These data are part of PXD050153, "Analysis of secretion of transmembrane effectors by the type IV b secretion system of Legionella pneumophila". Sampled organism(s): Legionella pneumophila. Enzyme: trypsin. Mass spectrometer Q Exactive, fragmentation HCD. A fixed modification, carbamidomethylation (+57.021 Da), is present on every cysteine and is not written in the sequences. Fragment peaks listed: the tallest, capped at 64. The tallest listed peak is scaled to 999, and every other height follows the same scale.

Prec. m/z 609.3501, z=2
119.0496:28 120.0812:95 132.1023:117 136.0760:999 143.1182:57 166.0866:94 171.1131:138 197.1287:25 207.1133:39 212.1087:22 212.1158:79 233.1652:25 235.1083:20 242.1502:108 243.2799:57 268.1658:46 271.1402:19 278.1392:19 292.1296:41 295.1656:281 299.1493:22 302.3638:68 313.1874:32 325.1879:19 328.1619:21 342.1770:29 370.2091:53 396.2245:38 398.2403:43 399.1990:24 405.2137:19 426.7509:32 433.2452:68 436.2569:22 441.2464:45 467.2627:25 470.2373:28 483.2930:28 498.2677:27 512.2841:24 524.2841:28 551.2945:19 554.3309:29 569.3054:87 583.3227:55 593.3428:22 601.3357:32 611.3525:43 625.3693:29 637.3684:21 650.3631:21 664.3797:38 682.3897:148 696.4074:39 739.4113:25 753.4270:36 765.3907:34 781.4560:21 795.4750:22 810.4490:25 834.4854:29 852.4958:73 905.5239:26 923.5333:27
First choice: VAAAGAGALLGAYL [0.99]
Mods: none; Elemental formula: C56H92N14O16; Theoretical neutral mass: 1216.6816 Da; Bonds covered: 12 of 13; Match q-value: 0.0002; Termini: one end was not made by the enzyme; Residues the ladder does not order: V1-A2
Marked peaks: y1 (132.1023) | Y immonium (136.0760) | a2 (143.1182) | b2 (171.1131) | internal-AY-CO (207.1133) | internal-AY (235.1083) | b3 (242.1502) | internal-AAAG (271.1402) | internal-GAY (292.1296) | y2 (295.1656) | b4 (313.1874) | b5 (370.2091) | y4-H2O (405.2137) | b6 (441.2464) | b7 (498.2677) | b8-H2O (551.2945) | b8 (569.3054) | b9-H2O (664.3797) | b9 (682.3897) | b10 (795.4750) | b11-H2O (834.4854) | b11 (852.4958) | b12 (923.5333)